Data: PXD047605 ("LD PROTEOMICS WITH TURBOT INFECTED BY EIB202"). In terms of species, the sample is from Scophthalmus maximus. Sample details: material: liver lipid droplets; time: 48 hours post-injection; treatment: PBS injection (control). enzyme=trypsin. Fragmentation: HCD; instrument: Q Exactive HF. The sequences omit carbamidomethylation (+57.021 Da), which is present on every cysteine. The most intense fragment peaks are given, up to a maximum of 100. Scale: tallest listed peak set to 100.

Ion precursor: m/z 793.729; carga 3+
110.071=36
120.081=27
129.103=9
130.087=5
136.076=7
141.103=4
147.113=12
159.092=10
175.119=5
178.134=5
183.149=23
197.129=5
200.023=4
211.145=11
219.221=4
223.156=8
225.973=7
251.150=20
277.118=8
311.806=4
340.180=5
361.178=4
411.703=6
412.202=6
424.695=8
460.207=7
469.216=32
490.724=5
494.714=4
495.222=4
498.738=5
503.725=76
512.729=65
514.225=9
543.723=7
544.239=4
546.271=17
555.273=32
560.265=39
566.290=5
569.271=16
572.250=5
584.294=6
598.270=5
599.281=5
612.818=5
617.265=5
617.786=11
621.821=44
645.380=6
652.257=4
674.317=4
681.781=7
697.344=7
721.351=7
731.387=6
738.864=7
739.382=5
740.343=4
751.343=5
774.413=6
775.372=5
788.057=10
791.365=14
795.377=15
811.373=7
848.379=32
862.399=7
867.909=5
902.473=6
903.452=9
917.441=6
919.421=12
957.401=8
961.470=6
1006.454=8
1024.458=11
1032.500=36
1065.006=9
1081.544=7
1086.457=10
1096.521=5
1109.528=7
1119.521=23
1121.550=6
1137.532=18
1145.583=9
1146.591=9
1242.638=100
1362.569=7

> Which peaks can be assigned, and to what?
147.113 (y1 +K) | 645.380 (y5) | 774.413 (y6 +E) | 903.452 (y7 +E) | 1032.500 (y8 +E) | 1145.583 (y9 +I) | 1242.638 (y10 +P) | 621.821 (y10++) | 1065.006 (y18++) | 1121.550 (y19++ +L) | 251.150 (b2 +HL) | 584.294 (b5 +MTT) | 721.351 (b6 +H) | 361.178 (b6++) | 411.703 (b7++ +T) | 469.216 (b8++ +D) | 1024.458 (b9 +S) | 512.729 (b9++) | 1137.532 (b10 +I) | 569.271 (b10++) | 617.786 (b11++ +P) | 738.864 (b13++ +IE) | 867.909 (b15++ +EE) | 917.441 (b16++ +V) | 129.103 (y1-H2O) | 130.087 (y1-NH3) | 612.818 (y10-H2O++) | 919.421 (b8-H2O) | 460.207 (b8-H2O++) | 1006.454 (b9-H2O) | 503.725 (b9-H2O++) | 1119.521 (b10-H2O) | 560.265 (b10-H2O++) | 223.156 (a2) | 788.057 (precursor-NH3+++) | 183.149 (int(IP-CO)) | 211.145 (int(IP)) | 598.270 (int(PIEEE)) | 697.344 (int(PIEEEV)) | 110.071 (imm H) | 159.092 (imm W) | 412.202 (b7++ 13C) | 1146.591 (y9 13C)

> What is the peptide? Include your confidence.
HLMTTHTDSIPIEEEVNWVK, probability 99%

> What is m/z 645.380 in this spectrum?
The annotation at m/z 645.380 is y5, which stands for the last 5 residues (VNWVK), charge 1+.

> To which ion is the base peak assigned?
You are looking at y10 at m/z 1242.638, which corresponds to the last 10 residues (PIEEEVNWVK), charge 1+.